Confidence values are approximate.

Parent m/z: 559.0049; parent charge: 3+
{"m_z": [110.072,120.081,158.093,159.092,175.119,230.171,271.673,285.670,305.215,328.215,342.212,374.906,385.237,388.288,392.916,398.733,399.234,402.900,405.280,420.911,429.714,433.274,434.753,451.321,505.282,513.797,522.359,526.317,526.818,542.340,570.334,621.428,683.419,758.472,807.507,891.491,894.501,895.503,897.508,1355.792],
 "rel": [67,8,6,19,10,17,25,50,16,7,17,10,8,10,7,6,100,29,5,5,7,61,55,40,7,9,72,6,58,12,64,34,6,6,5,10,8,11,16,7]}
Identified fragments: 110.072 imm H, 159.092 imm W, 285.670 b2(2+), 305.215 tag ion, 342.212 b3(2+), 399.234 b4(2+), 405.280 a1, 433.274 b1, 434.753 b5(2+), 451.321 y1, 522.359 y2, 542.340 a2, 570.334 b2, 621.428 y3, 683.419 b3, 807.507 y4
What it could be:
1. [+304.2071]-QHINAWVAK[+304.2071] (firm, 99%)
Mods: a TMTpro tag on the N-terminus and a TMTpro tag on K9; Molecular formula: C65[13C]14H125N17[15N]4O18; Error: +3.9 ppm; Observed mass: 1673.993 Da; Stretches of unproven order: none

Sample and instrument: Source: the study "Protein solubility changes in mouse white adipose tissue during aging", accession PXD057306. The analysed material came from Mus musculus. enzyme=trypsin. Fragment spectra were generated by HCD and measured on Q Exactive HF.